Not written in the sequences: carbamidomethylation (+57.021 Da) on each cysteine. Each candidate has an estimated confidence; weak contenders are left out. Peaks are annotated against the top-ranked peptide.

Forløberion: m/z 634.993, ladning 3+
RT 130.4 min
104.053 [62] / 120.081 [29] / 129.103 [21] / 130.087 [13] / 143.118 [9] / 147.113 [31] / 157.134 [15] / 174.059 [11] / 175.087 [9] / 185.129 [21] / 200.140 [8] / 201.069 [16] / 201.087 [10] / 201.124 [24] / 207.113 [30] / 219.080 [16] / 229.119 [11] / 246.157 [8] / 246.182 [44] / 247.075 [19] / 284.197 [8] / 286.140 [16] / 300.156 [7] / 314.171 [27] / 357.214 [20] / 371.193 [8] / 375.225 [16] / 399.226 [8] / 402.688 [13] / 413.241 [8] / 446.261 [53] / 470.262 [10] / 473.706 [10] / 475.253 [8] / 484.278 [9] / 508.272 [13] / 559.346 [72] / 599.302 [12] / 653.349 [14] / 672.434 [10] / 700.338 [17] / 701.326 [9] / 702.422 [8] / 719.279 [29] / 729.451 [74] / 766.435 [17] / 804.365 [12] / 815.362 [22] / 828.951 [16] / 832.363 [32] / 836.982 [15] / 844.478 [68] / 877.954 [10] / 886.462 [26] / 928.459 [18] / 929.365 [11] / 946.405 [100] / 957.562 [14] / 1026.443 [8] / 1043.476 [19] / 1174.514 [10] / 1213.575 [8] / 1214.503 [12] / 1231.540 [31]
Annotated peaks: 147.113 = y1 +K, 246.182 = y2 +V, 375.225 = y3 +E, 446.261 = y4 +A, 559.346 = y5 +I, 672.434 = y6 +I, 729.451 = y7 +G, 844.478 = y8 +D, 957.562 = y9 +L, 828.951 = y15++, 886.462 = y16++ +D, 247.075 = b2 +MD, 719.279 = b6, 832.363 = b7 +L, 946.405 = b8 +N, 473.706 = b8++, 1174.514 = b10 +LD, 1231.540 = b11 +G, 129.103 = y1-H2O, 130.087 = y1-NH3, 357.214 = y3-H2O, 877.954 = y16-NH3++, 1214.503 = b11-NH3, 219.080 = a2, 804.365 = a7, 157.134 = internal IA-CO, 185.129 = internal IA, 201.087 = internal AE, 201.124 = internal DL-CO, 229.119 = internal DL, 284.197 = internal GII, 286.140 = internal LDG, 300.156 = internal AEV, 314.171 = internal IAE, 399.226 = internal LDGI, 413.241 = internal IAEV, 104.053 = immonium M
Top candidate: MDNSRDLNLDGIIAEVK, probability 99%
Mods: none
Molecular formula: C79H135N23O29S
Monoisotopic mass: 1901.9517 Da
Protein match: Keratin, type II cuticular Hb4 (KRT84, Q9NSB2)
Protein positions: 322-338
Observed mass: 1901.957 Da
Residues the ladder does not order: N3-D6

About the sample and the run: The sample derives from Homo sapiens. The sample: material: stimulated saliva; extract: LysC and trypsin digest; method: nano-LC C18 reversed phase, Q Exactive HF, top12 DDA HCD. Digestion enzyme: trypsin. The method of fragmentation was HCD.